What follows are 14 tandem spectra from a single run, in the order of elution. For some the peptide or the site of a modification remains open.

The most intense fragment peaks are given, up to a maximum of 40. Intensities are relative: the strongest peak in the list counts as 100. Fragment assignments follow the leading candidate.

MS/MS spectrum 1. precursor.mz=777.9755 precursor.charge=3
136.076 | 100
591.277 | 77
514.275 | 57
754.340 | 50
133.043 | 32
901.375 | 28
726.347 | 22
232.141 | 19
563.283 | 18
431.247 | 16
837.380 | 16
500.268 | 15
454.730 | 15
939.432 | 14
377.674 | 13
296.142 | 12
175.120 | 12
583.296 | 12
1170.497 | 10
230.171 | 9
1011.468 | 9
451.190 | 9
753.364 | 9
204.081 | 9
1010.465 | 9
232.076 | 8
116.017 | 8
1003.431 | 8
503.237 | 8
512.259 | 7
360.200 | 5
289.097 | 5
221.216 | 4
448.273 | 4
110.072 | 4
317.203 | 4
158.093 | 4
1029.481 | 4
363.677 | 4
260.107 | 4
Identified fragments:
175.120  y(1) +R
232.141  y(2) +G
360.200  y(3) +Q
514.275  y(5) +PG
317.203  b(1) +[+229.1629]-S
431.247  b(2) +N
591.277  b(3) +C[+57.0215]
754.340  b(4) +Y
901.375  b(5) +M[+15.9949]
158.093  y(1)-NH3
583.296  y(6)-H3PO4
1003.431  y(10)-H3PO4
837.380  b(5)-CH4SO
563.283  a(3)
726.347  a(4)
204.081  internal C[+57.0215]A-CO
232.076  internal C[+57.0215]A
260.107  internal VC[+57.0215]
289.097  internal C[+57.0215]AG
133.043  immonium C(cam)
136.076  immonium Y
230.171  tag ion
Call: [+229.1629]-SNC[+57.0215]YM[+15.9949]VC[+57.0215]AGESM[+15.9949]S[+79.9663]PGQGR
P(correct): 0.95
Calculated monoisotopic mass: 2330.8992 Da; Error: +2.3 ppm; Bonds covered: 9 of 17

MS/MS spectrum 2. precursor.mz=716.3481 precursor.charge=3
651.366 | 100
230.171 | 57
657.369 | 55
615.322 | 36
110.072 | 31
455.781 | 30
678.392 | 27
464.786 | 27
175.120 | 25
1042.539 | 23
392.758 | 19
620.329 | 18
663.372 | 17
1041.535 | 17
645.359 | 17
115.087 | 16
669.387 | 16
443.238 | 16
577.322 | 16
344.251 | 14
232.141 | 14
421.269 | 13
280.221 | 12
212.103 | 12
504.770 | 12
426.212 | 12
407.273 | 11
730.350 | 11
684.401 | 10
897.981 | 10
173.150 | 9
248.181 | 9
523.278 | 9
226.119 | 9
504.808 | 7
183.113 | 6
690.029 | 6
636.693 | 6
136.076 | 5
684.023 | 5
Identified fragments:
175.120  y(1) +R
232.141  y(2) +G
443.238  y(4) +PN
615.322  y(6) +TA
730.350  y(7) +D
1041.535  y(10) +PTL
426.212  y(4)-NH3
392.758  b(3)-H3PO4^2+
421.269  b(4)-H3PO4^2+
504.770  b(5)-H3PO4^2+
230.171  tag ion
Call: [+229.1629]-K[+229.1629]QS[+79.9663]GS[+79.9663]PTLDTAPNGR
P(correct): 0.98
Calculated monoisotopic mass: 2146.0227 Da; Error: -0.1 ppm; Bonds covered: 6 of 14

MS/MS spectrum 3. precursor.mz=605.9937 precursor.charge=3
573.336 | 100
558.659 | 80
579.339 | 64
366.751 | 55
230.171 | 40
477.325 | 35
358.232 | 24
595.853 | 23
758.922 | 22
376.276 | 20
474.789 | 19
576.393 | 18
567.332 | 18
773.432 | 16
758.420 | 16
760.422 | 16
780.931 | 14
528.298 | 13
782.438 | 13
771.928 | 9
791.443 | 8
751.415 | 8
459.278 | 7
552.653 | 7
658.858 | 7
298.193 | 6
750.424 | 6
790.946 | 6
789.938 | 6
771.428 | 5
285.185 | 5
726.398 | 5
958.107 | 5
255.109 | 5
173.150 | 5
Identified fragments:
376.276  y(1) +K[+229.1629]
477.325  y(2) +T
576.393  y(3) +V
366.751  y(4)^2+ +R
474.789  y(6)^2+ +TD
595.853  y(8)^2+ +IE
358.232  b(1) +[+229.1629]-Q
459.278  b(2) +T
528.298  b(3)-H3PO4
573.336  precursor-H3PO4^3+
230.171  tag ion
Call: [+229.1629]-QTS[+79.9663]IETDRVTK[+229.1629]
P(correct): 0.98
Calculated monoisotopic mass: 1814.9545 Da; Error: +2.6 ppm; Bonds covered: 8 of 10

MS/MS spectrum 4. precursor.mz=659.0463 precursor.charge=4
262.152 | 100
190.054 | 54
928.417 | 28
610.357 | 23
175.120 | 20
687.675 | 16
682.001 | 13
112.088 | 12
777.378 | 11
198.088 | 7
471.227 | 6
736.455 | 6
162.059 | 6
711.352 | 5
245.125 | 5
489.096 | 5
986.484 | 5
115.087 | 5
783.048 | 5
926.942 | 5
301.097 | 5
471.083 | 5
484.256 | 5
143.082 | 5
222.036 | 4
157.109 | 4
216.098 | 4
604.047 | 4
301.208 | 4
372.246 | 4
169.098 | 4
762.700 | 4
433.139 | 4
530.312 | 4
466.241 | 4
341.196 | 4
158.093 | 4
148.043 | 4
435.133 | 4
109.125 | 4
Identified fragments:
175.120  y(1) +R
262.152  y(2) +S
928.417  y(8)
777.378  y(13)^2+
190.054  b(1) +[+42.0106]-M[+15.9949]
157.109  y(1)-H2O
158.093  y(1)-NH3
245.125  y(2)-NH3
162.059  a(1)
169.098  internal AP
198.088  internal NT-H2O
216.098  internal NT
341.196  internal PSR
112.088  immonium R-NH3
Call: [+42.0106]-M[+15.9949]NTAPSRPS[+79.9663]PTRRDPYSFGDSR
P(correct): 0.45
Could also be: [+42.0106]-M[+15.9949]NTAPS[+79.9663]RPSPTRRDPYSFGDSR 0.10; [+42.0106]-M[+15.9949]NT[+79.9663]APSRPSPTRRDPYSFGDSR 0.05; another sequence or form 0.40

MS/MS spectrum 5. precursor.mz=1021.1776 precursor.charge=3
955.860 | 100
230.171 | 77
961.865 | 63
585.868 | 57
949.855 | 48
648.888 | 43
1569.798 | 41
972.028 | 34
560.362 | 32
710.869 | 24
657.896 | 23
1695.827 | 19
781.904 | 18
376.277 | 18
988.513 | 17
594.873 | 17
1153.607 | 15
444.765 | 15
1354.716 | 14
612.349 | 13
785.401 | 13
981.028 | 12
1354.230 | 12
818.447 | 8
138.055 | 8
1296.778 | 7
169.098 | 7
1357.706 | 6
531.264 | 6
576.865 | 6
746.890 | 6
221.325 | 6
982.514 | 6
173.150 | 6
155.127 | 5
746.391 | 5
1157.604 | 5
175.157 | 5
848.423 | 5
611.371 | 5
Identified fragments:
376.277  y(1) +K[+229.1629]
560.362  y(3) +PS
1157.604  b(8)
1569.798  b(12)
785.401  b(12)^2+
585.868  y(7)-H3PO4^2+
848.423  b(14)-H3PO4^2+
988.513  precursor-H3PO4^3+
230.171  tag ion
Call: [+229.1629]-SPERTEEVLSPDGS[+79.9663]PSK[+229.1629]S[+79.9663]PSK[+229.1629]
P(correct): 0.55
Could also be: [+229.1629]-SPERTEEVLSPDGS[+79.9663]PS[+79.9663]K[+229.1629]SPSK[+229.1629] 0.35

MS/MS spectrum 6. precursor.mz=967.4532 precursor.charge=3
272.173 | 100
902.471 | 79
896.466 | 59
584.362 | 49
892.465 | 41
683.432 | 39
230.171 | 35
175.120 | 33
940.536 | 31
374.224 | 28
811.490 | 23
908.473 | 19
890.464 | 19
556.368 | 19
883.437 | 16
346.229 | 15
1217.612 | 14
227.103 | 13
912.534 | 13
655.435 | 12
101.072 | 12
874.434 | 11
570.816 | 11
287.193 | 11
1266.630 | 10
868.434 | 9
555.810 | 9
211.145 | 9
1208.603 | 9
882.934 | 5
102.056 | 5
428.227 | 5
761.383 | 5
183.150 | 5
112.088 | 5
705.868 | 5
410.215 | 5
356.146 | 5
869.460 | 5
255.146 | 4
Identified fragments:
175.120  y(1) +R
272.173  y(2) +P
287.193  b(1) +[+229.1629]-G
374.224  b(2) +S
584.362  b(4) +PI
683.432  b(5) +V
811.490  b(6) +Q
940.536  b(7) +E
255.146  y(2)-NH3
428.227  y(4)-H3PO4
570.816  y(8)-H3PO4^2+
346.229  a(2)
556.368  a(4)
655.435  a(5)
912.534  a(7)
183.150  internal PI-CO
211.145  internal PI
227.103  internal EP
356.146  internal EPE
101.072  immonium Q
102.056  immonium E
112.088  immonium R-NH3
230.171  tag ion
Call: [+229.1629]-GSPIVQEPEEAS[+79.9663]EPK[+229.1629]EESS[+79.9663]PR
P(correct): 0.90
Could also be: [+229.1629]-GSPIVQEPEEAS[+79.9663]EPK[+229.1629]EES[+79.9663]SPR 0.05
Calculated monoisotopic mass: 2899.3295 Da; Error: +2.8 ppm; Bonds covered: 8 of 20

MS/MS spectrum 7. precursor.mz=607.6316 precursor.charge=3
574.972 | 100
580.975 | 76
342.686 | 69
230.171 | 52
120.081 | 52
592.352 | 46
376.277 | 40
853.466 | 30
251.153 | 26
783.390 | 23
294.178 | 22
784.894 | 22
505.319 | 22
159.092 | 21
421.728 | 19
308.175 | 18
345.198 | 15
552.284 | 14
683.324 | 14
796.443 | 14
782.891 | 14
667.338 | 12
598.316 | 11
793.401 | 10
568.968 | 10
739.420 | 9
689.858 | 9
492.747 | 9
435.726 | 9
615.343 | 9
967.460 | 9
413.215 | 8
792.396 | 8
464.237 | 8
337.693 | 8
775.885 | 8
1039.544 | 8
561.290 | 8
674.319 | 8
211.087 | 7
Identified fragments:
376.277  y(1) +K[+229.1629]
505.319  y(2) +E
592.352  y(3) +S
739.420  y(4) +F
796.443  y(5) +G
853.466  y(6) +G
1039.544  y(7) +W
345.198  b(1) +[+229.1629]-D
251.153  b(2)^2+ +R
615.343  b(3) +N
308.175  b(3)^2+
689.858  y(10)-H3PO4^2+
598.316  b(3)-NH3
342.686  b(4)-H3PO4^2+
435.726  b(5)-H3PO4^2+
464.237  b(6)-H3PO4^2+
492.747  b(7)-H3PO4^2+
674.319  b(10)-H3PO4^2+
574.972  precursor-H3PO4^3+
120.081  immonium F
159.092  immonium W
230.171  tag ion
Call: [+229.1629]-DRNS[+79.9663]WGGFSEK[+229.1629]
P(correct): 0.99
Calculated monoisotopic mass: 1819.8660 Da; Error: +3.8 ppm; Bonds covered: 10 of 10

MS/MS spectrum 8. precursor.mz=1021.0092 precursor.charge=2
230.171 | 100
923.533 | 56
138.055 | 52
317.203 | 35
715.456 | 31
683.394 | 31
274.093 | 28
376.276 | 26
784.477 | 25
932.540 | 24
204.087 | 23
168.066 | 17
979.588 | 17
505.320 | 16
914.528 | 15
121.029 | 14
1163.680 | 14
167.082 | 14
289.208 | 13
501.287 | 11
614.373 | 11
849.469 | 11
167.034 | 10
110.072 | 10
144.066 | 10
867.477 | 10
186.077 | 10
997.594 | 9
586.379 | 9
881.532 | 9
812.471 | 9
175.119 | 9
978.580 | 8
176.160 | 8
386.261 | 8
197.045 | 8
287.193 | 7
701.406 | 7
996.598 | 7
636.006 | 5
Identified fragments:
376.276  y(1) +K[+229.1629]
505.320  y(2) +E
715.456  y(4) +PI
317.203  b(1) +[+229.1629]-S
501.287  b(3) +PS
614.373  b(4) +L
701.406  b(5) +S
784.477  y(5)-H3PO4
881.532  y(6)-H3PO4
978.580  y(7)-H3PO4
683.394  b(5)-H2O
867.477  b(7)-H3PO4
289.208  a(1)
386.261  a(2)
586.379  a(4)
230.171  tag ion
Call: [+229.1629]-SPSLSPS[+79.9663]PPS[+79.9663]PIEK[+229.1629]
P(correct): 0.90
Could also be: [+229.1629]-SPSLS[+79.9663]PSPPS[+79.9663]PIEK[+229.1629] 0.05
Calculated monoisotopic mass: 2039.9987 Da; Error: +2.5 ppm; Bonds covered: 7 of 13

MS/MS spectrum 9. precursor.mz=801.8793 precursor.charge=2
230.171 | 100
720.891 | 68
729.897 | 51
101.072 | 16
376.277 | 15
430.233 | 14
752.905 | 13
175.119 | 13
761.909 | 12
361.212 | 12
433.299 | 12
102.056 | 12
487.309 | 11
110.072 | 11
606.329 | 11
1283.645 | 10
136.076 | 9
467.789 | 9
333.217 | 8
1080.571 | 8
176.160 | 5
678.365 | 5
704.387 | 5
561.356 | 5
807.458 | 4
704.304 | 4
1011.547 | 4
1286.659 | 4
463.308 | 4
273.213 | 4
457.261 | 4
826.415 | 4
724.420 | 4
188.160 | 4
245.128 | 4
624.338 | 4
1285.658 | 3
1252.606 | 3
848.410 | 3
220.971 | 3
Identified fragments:
376.277  y(1) +K[+229.1629]
433.299  y(2) +G
561.356  y(3) +Q
724.420  y(4) +Y
361.212  b(1) +[+229.1629]-M
807.458  y(5)-CH4SO
1011.547  y(7)-CH4SO
430.233  b(2)-H3PO4
333.217  a(1)
101.072  immonium Q
136.076  immonium Y
230.171  tag ion
Call: [+229.1629]-MS[+79.9663]GFM[+15.9949]YQGK[+229.1629]
P(correct): 0.98
Calculated monoisotopic mass: 1601.7389 Da; Error: +3.2 ppm; Bonds covered: 5 of 8

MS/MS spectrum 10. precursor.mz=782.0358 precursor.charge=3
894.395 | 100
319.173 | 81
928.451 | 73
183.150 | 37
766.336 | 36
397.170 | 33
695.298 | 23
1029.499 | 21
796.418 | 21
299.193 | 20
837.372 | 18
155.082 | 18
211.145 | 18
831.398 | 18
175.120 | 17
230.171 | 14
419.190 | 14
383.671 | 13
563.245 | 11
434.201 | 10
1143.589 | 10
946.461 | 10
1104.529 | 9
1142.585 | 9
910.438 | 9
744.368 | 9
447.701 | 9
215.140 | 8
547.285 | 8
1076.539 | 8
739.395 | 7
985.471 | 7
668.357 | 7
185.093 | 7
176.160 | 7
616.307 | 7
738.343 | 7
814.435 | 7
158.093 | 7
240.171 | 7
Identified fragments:
175.120  y(1) +R
319.173  y(3) +GS
434.201  y(4) +D
547.285  y(5) +L
397.170  b(1) +[+229.1629]-S[+79.9663]
695.298  b(5)
766.336  b(6) +A
837.372  b(7) +A
894.395  b(8) +G
1104.529  b(10) +PL
158.093  y(1)-NH3
616.307  y(6)-H3PO4
744.368  y(7)-H3PO4
831.398  y(8)-H3PO4
928.451  y(9)-H3PO4
1029.499  y(10)-H3PO4
1142.585  y(11)-H3PO4
563.245  b(3)-H2O
668.357  b(6)-H3PO4
739.395  b(7)-H3PO4
796.418  b(8)-H3PO4
738.343  a(6)
1076.539  a(10)
155.082  internal GP
183.150  internal PL-CO
185.093  internal PS
211.145  internal PL
215.140  internal LT
230.171  tag ion
1143.589  y(11)-H3PO4 13C
Call: [+229.1629]-S[+79.9663]PSGGAAGPLLTPSQS[+79.9663]LDGSR
P(correct): 0.95
Calculated monoisotopic mass: 2343.0712 Da; Error: +6.1 ppm; Bonds covered: 10 of 20

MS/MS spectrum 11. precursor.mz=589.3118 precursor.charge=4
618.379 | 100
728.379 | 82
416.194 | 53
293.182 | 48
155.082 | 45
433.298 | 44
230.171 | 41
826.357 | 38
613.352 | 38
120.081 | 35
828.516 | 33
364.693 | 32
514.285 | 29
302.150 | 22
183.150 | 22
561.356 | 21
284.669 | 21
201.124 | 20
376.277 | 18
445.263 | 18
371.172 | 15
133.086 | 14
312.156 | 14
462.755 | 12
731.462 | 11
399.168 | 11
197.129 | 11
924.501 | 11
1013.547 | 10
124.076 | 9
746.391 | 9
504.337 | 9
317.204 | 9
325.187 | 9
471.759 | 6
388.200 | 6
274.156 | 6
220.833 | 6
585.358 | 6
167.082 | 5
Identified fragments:
376.277  y(1) +K[+229.1629]
433.298  y(2) +G
504.337  y(3) +A
561.356  y(4) +G
618.379  y(5) +G
731.462  y(6) +L
828.516  y(7) +P
317.204  b(1) +[+229.1629]-S
445.263  b(2) +Q
826.357  b(5) +S[+79.9663]VD
514.285  b(3)-H3PO4
613.352  b(4)-H3PO4
728.379  b(5)-H3PO4
1013.547  b(8)-H3PO4
155.082  internal PG
302.150  internal PGF
325.187  internal NPL
416.194  internal PGFN
120.081  immonium F
230.171  tag ion
Call: [+229.1629]-SQS[+79.9663]VDITAPGFNPLGGAGK[+229.1629]
P(correct): 0.99
Calculated monoisotopic mass: 2353.2085 Da; Error: +4.1 ppm; Bonds covered: 10 of 18

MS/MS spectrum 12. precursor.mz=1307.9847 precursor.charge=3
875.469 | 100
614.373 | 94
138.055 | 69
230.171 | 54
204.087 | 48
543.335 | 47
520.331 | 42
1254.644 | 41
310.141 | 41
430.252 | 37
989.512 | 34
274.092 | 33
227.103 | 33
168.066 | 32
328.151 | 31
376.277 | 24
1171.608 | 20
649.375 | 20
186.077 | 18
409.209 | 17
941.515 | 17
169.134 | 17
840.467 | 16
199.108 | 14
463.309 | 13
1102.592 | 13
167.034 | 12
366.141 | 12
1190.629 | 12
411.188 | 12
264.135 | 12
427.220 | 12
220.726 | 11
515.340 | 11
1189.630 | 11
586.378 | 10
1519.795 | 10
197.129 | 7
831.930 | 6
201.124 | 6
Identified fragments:
376.277  y(1) +K[+229.1629]
463.309  y(2) +S
520.331  y(3) +G
649.375  y(4) +E
875.469  y(6) +PE
989.512  y(7) +N
1102.592  y(8) +L
1189.630  y(9) +S
430.252  b(2) +[+229.1629]-AE
543.335  b(3) +L
614.373  b(4) +A
840.467  b(6) +PE
941.515  b(7) +T
1171.608  b(9) +TE
1254.644  b(10)-H3PO4
515.340  a(3)
586.378  a(4)
169.134  internal PV-CO
197.129  internal PV
199.108  internal TP
201.124  internal TV
227.103  internal PE
310.141  internal PET-H2O
328.151  internal PET
427.220  internal PVET
230.171  tag ion
1190.629  y(9) 13C
Call: [+229.1629]-AELAPETTET[+79.9663]PVETPETVQATDLSLNPEEGSK[+229.1629]
P(correct): 0.65
Could also be: [+229.1629]-AELAPETTETPVET[+79.9663]PETVQATDLSLNPEEGSK[+229.1629] 0.15; another sequence or form 0.20

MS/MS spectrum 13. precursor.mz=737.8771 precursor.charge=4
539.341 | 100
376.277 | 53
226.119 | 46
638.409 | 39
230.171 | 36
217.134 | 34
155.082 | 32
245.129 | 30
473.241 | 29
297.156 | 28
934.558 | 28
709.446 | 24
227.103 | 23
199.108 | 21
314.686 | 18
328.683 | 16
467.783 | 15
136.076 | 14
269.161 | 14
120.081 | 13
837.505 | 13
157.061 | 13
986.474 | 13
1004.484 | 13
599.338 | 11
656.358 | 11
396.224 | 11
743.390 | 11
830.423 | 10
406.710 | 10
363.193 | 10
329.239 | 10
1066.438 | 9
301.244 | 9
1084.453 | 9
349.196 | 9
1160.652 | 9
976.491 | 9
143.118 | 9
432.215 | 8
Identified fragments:
376.277  y(1) +K[+229.1629]
539.341  y(2) +Y
638.409  y(3) +V
709.446  y(4) +A
837.505  y(6) +GA
934.558  y(7) +P
467.783  y(7)^2+
1160.652  y(9) +PE
329.239  b(1) +[+229.1629]-V
599.338  b(5)-H3PO4
656.358  b(6)-H3PO4
743.390  b(7)-H3PO4
830.423  b(8)-H3PO4
1004.484  b(10)-H3PO4
1084.453  b(10)-H2O
301.244  a(1)
155.082  internal PG
199.108  internal TP
217.134  internal PF-CO
226.119  internal PGA
227.103  internal PE
245.129  internal PF
297.156  internal PGAA
396.224  internal PGAAV
473.241  internal PFLD
120.081  immonium F
136.076  immonium Y
230.171  tag ion
Call: [+229.1629]-VS[+79.9663]GGSGSSSSPFLDLTPEPGAAVYK[+229.1629]
P(correct): 0.50
Could also be: [+229.1629]-VSGGS[+79.9663]GSSSSPFLDLTPEPGAAVYK[+229.1629] 0.40; another sequence or form 0.10

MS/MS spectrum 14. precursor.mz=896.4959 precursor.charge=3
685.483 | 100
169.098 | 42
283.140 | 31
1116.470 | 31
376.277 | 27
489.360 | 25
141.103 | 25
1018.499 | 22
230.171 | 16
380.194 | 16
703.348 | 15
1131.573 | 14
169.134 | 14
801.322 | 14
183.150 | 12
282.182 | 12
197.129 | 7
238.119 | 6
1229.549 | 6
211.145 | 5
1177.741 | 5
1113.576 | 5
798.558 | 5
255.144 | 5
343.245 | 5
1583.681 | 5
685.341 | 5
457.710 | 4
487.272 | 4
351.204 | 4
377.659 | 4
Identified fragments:
376.277  y(1) +K[+229.1629]
489.360  y(2) +I
685.483  y(4) +PV
343.245  y(4)^2+
798.558  y(5) +I
1177.741  y(9)
801.322  b(5)
1116.470  b(8) +LSD
1229.549  b(9) +I
487.272  b(3)-H3PO4
703.348  b(5)-H3PO4
1018.499  b(8)-H3PO4
1131.573  b(9)-H3PO4
141.103  internal PA-CO
169.098  internal PA
169.134  internal PV-CO
183.150  internal IP-CO
197.129  internal PV
211.145  internal IP
282.182  internal IPA
283.140  internal PAN
380.194  internal PANP
230.171  tag ion
Call: [+229.1629]-TSS[+79.9663]TDLSDIPALPANPIPVIK[+229.1629]
P(correct): 0.35
Could also be: [+229.1629]-TS[+79.9663]STDLSDIPALPANPIPVIK[+229.1629] 0.30; [+229.1629]-T[+79.9663]SSTDLSDIPALPANPIPVIK[+229.1629] 0.10; [+229.1629]-TSST[+79.9663]DLSDIPALPANPIPVIK[+229.1629] 0.10

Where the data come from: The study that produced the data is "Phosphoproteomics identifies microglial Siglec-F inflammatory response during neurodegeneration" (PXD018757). This one is from Mus musculus. The sample: method: TMT labelled, phosphopeptide enrichment, LC-MS/MS. Protease for the digest: trypsin. Fragmentation by HCD.